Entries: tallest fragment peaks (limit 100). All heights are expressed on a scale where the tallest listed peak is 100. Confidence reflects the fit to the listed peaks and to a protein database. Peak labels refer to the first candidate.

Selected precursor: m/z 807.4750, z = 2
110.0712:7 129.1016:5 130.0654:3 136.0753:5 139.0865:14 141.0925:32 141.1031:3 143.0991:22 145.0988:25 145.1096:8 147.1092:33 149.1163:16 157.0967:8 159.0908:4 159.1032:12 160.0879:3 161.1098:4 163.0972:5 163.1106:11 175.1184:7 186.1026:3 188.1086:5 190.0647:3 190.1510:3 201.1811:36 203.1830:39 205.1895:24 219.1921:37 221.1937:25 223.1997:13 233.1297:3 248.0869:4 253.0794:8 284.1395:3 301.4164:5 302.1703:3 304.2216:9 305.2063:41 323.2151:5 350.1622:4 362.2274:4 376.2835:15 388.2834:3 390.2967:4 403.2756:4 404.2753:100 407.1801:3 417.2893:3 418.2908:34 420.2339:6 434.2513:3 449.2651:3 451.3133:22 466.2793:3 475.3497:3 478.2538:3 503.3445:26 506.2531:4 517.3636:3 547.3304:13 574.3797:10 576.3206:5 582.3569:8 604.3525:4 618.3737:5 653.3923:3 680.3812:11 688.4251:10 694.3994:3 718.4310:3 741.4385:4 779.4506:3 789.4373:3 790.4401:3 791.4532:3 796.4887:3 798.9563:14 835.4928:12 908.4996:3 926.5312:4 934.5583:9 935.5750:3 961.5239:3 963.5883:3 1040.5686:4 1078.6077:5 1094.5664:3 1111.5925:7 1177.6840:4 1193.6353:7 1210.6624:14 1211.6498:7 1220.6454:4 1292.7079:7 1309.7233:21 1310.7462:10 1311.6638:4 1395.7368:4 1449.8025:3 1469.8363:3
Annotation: 248.0869 (y2), 376.2835 (a1), 404.2753 (b1), 475.3497 (a2), 503.3445 (b2), 574.3797 (b3), 680.3812 (y3), 688.4251 (b4), 741.4385 (b8^2), 779.4506 (y4), 798.9563 (parent-17^2), 835.4928 (b5), 908.4996 (y5-18), 926.5312 (y5), 934.5583 (b6), 1040.5686 (y6), 1094.5664 (y7-17), 1111.5925 (y7), 1193.6353 (y8-17), 1210.6624 (y8)
Candidate sequences: {"(+304.21)-VVANFVK(+304.21)DN": "99%"}
Mods: an iTRAQ 8-plex tag on the N-terminus and an iTRAQ 8-plex tag on K7
Molecular formula: C59[13C]14H120N18[15N]2O20
Mass error: -2.7 ppm
Cleavages seen: 8 of 8
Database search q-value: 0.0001
From protein: Carboxypeptidase B (C7M84_024973, A0A3R7SYN4)
Position in protein: 217-225

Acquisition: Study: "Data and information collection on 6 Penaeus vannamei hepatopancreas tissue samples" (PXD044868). Sample: Penaeus vannamei. Recorded for this sample: material: hepatopancreas; treatment: white spot syndrome virus infection; time: 12 h post infection. Protease: trypsin. Instrument = Q Exactive HF.